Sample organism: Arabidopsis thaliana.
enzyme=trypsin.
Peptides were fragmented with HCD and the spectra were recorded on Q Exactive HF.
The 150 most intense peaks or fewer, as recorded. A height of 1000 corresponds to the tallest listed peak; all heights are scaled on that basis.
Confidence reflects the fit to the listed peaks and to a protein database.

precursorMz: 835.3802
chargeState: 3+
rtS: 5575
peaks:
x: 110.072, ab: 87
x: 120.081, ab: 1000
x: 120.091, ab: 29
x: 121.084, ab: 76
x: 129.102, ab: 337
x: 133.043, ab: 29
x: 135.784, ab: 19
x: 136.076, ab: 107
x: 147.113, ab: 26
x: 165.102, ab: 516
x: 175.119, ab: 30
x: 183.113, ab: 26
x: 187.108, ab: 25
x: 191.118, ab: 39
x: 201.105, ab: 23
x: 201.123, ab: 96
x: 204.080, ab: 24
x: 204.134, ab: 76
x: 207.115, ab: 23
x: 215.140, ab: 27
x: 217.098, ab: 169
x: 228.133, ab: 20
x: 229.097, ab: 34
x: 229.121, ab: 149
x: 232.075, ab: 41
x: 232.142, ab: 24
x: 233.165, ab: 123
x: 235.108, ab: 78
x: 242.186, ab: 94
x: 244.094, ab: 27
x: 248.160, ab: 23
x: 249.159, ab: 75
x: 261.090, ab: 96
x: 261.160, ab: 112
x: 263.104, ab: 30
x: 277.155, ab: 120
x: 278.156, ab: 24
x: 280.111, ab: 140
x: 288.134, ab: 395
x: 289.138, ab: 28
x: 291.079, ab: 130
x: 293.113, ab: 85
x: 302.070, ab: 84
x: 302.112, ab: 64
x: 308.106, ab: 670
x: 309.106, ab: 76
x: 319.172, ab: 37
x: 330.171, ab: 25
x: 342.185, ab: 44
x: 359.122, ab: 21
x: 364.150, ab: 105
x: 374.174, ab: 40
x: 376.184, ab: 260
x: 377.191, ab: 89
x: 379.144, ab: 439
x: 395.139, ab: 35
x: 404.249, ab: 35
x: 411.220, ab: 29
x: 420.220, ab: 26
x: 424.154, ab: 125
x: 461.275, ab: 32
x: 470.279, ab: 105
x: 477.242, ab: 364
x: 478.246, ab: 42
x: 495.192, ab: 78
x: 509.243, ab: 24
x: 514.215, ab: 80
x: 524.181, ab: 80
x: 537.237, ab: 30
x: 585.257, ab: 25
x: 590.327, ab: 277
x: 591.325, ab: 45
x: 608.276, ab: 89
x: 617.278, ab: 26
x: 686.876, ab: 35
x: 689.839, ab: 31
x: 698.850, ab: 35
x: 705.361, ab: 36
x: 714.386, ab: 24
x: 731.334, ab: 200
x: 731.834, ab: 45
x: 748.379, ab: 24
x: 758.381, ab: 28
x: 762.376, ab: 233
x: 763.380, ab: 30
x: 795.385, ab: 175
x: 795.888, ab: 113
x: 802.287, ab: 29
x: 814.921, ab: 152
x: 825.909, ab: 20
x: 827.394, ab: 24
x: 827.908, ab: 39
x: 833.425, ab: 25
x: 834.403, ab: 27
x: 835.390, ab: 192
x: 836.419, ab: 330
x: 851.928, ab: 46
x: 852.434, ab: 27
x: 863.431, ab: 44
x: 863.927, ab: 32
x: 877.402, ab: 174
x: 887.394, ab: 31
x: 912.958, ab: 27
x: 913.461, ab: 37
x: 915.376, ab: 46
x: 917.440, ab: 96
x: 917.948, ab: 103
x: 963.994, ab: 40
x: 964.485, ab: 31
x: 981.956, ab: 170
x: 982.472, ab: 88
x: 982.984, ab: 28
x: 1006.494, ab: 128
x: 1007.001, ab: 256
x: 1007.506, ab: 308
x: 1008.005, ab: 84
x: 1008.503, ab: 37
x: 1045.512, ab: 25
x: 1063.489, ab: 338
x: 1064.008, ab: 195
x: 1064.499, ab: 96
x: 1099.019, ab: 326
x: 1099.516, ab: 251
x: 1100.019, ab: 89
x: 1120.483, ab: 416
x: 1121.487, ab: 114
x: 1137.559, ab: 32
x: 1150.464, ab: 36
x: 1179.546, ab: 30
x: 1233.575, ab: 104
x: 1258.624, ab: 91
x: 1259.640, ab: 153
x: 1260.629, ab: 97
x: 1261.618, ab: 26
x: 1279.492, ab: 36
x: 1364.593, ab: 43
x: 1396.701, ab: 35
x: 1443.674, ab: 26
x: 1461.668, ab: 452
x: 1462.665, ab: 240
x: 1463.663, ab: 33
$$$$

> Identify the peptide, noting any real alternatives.
  FC[Carbamidomethyl]AYEMLKPMIGGEDGDIGTSGR: almost certain

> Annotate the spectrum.
120.081 is imm(F), 121.084 is imm(F) 13C, 133.043 is imm(C(cam)), 136.076 is imm(Y), 175.119 is y1, 201.123 is DI-CO internal, 204.080 is C[Carbamidomethyl]A-CO internal, 207.115 is AY-CO internal, 228.133 is IGG internal, 229.121 is DI internal, 232.075 is C[Carbamidomethyl]A internal, 232.142 is y2, 235.108 is AY internal, 242.186 is LK internal, 244.094 is GGE internal, 261.090 is EM internal, 280.111 is a2, 293.113 is YE internal, 308.106 is b2, 309.106 is b2 13C, 319.172 is y3, 342.185 is PMI internal, 359.122 is GGED internal, 364.150 is AYE internal, 374.174 is EML internal, 379.144 is b3, 395.139 is C[Carbamidomethyl]AY internal, 420.220 is y4, 424.154 is YEM internal, 470.279 is MLKP internal, 477.242 is y5, 478.246 is y5 13C, 495.192 is AYEM internal, 524.181 is C[Carbamidomethyl]AYE internal, 537.237 is YEML internal, 590.327 is y6, 591.325 is y6 13C, 608.276 is y13-H2O^2+, 705.361 is y7, 731.334 is y15^2+, 731.834 is y15^2+ 13C, 762.376 is y8, 763.380 is y8 13C, 795.385 is y16^2+, 795.888 is y16^2+ 13C, 802.287 is b6, 851.928 is y17^2+, 852.434 is y17^2+ 13C, 877.402 is y9, 915.376 is b7, 917.440 is y18^2+, 917.948 is y18^2+ 13C, 981.956 is y19^2+, 1063.489 is y20^2+, 1099.019 is y21^2+, 1099.516 is y21^2+ 13C, 1100.019 is y21^2+ 13C2, 1120.483 is y12, 1121.487 is y12 13C, 1233.575 is y13, 1461.668 is y15, 1462.665 is y15 13C, 1463.663 is y15 13C2

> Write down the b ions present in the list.
b2, b3, b6 and b7.